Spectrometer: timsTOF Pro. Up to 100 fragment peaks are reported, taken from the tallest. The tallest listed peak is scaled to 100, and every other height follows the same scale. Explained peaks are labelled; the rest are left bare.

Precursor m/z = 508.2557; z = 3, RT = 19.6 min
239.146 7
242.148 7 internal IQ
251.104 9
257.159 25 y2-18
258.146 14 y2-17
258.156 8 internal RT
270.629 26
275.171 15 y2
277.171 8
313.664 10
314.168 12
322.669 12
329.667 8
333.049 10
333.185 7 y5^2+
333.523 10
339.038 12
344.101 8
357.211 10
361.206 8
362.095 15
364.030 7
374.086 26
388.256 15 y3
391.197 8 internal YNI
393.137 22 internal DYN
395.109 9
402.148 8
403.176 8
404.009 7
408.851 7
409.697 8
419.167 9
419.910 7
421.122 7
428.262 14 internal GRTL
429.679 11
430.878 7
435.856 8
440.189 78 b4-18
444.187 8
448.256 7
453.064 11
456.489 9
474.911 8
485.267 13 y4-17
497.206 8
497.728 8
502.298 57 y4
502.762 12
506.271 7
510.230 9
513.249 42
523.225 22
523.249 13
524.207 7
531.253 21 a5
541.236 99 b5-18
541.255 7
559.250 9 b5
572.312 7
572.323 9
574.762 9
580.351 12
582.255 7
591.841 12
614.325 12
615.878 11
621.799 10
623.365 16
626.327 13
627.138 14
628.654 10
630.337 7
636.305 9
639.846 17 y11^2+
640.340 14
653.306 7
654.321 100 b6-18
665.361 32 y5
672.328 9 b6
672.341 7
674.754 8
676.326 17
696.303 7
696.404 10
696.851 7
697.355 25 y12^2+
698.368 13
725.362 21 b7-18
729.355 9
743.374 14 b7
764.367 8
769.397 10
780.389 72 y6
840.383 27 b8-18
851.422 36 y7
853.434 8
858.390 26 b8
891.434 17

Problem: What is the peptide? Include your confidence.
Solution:
* EDGRTLADYNIQK (high)

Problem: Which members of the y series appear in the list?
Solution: y2, y3, y4, y5, y6, y7, y11 and y12.

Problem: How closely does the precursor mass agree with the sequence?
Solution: Using the theoretical m/z of 508.2547, one obtains an error of +1.9 ppm.

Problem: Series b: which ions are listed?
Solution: b5, b6, b7 and b8.

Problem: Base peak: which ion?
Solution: You are looking at b6-18 at m/z 654.321, which corresponds to the first 6 residues (EDGRTL), charge 1+ after loss of water.